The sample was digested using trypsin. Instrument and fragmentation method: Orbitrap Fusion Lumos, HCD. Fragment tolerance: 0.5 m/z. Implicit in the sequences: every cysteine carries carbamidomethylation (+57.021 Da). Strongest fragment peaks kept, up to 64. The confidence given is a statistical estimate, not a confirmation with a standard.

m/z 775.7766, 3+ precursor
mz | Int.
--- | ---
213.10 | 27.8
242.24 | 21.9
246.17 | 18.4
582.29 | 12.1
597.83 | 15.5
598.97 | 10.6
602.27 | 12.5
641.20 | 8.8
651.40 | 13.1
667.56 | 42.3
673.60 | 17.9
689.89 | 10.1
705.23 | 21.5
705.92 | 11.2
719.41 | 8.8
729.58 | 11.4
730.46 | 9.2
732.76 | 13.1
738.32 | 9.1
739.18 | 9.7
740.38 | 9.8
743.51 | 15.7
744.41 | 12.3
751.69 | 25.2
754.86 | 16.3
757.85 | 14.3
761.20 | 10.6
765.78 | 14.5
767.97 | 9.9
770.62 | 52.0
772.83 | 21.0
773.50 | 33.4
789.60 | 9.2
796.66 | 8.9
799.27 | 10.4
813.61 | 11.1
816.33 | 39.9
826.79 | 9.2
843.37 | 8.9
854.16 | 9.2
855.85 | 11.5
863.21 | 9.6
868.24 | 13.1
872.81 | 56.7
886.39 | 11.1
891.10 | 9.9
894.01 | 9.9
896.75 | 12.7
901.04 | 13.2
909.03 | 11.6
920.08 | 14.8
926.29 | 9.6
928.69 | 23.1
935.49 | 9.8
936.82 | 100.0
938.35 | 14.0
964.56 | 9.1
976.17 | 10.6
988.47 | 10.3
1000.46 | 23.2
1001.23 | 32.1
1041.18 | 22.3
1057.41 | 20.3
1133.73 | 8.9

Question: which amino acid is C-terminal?
Lysine [K].

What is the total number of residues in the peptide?
22 residues.

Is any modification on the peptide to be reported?
No, none to report.

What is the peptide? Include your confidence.
1) VLLKQLTALGSRPSGSDNLEVK [0.99]

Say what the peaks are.
936.82 -> y18^2, 872.81 -> y17^2, 667.56 -> y19^3, 816.33 -> y16^2, 213.10 -> b2, 1000.46 -> y19^2, 1057.41 -> y20^2, 246.17 -> y2, 673.60 -> y13^2, 765.78 -> y15^2, 602.27 -> y5, 582.29 -> b5 or y17^3, 976.17 -> b19^2, 843.37 -> y8-H2O, 641.20 -> b12^2

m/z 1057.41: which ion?
The ion y20^2 gives the peak at m/z 1057.41; it corresponds to the last 20 residues (LKQLTALGSRPSGSDNLEVK), charge 2+.

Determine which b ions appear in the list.
b2, b12 and b19.

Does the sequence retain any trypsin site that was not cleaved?
1, namely after K4.